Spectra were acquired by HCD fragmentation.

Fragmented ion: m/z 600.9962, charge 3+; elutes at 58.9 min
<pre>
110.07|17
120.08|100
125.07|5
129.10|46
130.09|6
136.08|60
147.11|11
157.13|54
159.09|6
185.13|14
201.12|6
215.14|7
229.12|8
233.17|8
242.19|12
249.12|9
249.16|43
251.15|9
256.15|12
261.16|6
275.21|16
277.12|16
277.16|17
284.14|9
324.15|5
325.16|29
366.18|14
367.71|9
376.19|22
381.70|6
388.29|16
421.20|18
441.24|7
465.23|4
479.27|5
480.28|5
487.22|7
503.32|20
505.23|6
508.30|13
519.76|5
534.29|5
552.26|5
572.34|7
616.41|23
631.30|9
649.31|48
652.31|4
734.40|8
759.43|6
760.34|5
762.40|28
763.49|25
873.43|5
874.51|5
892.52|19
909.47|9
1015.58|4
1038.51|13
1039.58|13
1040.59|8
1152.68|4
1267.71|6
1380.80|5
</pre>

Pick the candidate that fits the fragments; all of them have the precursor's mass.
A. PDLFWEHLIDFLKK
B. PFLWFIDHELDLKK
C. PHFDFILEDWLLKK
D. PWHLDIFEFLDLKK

D, PWHLDIFEFLDLKK.

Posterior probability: 99%
What each peak is: {"120.08": "F immonium", "649.31": "b5", "129.10": "y1-H2O", "325.16": "b5^2", "762.40": "b6", "616.41": "y5", "376.19": "internal DIF", "503.32": "y4", "892.52": "y7", "421.20": "b3", "110.07": "H immonium", "275.21": "y2", "277.12": "internal FE", "388.29": "y3", "366.18": "internal HLD", "1038.51": "b8", "242.19": "internal LK", "256.15": "a2", "147.11": "y1", "909.47": "b7", "249.12": "internal FE-CO", "251.15": "internal HL", "284.14": "b2", "631.30": "b5-H2O", "233.17": "internal IF-CO", "229.12": "internal LD", "734.40": "a6", "201.12": "internal LD-CO", "261.16": "internal IF", "159.09": "W immonium", "130.09": "y1-NH3", "381.70": "b6^2", "1267.71": "y10", "759.43": "y12^2", "505.23": "internal DIFE", "324.15": "internal WH", "874.51": "y7-H2O", "552.26": "internal WHLD", "1380.80": "y11", "479.27": "internal HLDI", "519.76": "b8^2", "534.29": "b4", "1152.68": "y9"}